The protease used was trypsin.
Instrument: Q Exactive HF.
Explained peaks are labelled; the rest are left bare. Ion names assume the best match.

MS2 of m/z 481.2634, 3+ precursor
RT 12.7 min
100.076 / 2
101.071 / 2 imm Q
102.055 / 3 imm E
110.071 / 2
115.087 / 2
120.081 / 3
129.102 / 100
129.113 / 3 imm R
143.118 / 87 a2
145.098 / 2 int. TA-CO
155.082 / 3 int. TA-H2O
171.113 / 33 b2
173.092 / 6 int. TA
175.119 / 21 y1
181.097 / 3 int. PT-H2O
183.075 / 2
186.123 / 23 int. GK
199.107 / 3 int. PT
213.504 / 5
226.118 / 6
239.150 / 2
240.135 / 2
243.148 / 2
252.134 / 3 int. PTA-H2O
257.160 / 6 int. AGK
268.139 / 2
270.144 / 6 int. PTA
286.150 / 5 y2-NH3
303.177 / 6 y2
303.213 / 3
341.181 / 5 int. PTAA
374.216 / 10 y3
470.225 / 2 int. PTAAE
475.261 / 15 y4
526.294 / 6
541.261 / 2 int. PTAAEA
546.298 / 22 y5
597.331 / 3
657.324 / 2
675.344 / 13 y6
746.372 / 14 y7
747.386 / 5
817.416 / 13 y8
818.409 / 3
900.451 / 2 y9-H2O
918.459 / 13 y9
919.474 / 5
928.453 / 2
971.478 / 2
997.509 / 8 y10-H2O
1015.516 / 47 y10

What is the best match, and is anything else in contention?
{"AVAGKPTAAEATAQR": 0.99}